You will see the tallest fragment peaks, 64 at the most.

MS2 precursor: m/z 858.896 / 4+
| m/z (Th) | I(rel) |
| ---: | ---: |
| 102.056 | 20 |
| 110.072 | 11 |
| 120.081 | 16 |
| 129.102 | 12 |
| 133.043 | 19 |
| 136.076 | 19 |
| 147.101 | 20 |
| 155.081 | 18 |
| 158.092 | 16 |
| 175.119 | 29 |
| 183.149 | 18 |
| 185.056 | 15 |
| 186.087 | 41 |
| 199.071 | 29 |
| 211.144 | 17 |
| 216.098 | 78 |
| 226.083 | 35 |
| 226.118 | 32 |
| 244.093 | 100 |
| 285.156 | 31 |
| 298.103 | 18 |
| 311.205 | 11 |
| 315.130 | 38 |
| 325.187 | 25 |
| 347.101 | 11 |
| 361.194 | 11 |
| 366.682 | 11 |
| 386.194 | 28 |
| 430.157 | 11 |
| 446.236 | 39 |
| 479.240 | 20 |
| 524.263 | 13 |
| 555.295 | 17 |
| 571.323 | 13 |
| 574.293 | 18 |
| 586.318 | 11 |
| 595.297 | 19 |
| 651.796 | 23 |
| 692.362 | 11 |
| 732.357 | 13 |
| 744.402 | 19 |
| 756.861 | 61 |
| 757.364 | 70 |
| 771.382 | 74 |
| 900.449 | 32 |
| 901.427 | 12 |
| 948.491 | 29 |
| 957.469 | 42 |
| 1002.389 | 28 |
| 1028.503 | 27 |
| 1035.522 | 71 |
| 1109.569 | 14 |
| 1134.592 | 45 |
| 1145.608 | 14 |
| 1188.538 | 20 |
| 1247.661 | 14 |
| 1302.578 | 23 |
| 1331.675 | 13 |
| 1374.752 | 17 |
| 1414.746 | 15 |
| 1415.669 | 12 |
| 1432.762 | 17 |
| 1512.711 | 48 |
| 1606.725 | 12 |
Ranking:
1. NEADC[+57.0215]GEASFTRPDGTVIPLNC[+57.0215]AGPAHAYWR, 99%
Chemical formula: C147H218N44O48S2
Calculated monoisotopic mass: 3431.5412 Da
Protein: Fibrocystin-L (CHLRE_07g340450v5, A0A2K3DKH4)
Position in protein: 3828-3858
Observed mass: 3431.555 Da
Order not fixed by the main ion series: N1-E2, C5-I18, P25-A26
Fragment annotation: y(1) (175.119), y(2) (361.194), y(3) (524.263), y(4) (595.297), y(5) (732.357), y(5) 2+ (366.682), y(7) (900.449), y(8) (957.469), y(8) 2+ (479.240), y(9) (1028.503), y(10) (1188.538), y(11) (1302.578), y(11) 2+ (651.796), y(12) (1415.669), y(13) (1512.711), y(13) 2+ (756.861), b(2) (244.093), b(3) (315.130), b(4) (430.157), y(1)-NH3 (158.092), b(2)-H2O (226.083), b(3)-NH3 (298.103), a(2) (216.098), internal GP (155.081), internal IP-CO (183.149), internal IP (211.144), internal AGP (226.118), internal PLN (325.187), internal ADC[+57.0215] (347.101), E immonium (102.056), H immonium (110.072), F immonium (120.081), C(cam) immonium (133.043), Y immonium (136.076), y(13) 2+ 13C (757.364)

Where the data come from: Source species: Chlamydomonas reinhardtii. Sample conditions: strain: 21gr (CC-1690, mt+); genotype: wild type; material: cilia. Protease for the digest: trypsin. Fragment spectra were generated by HCD and measured on Q Exactive HF.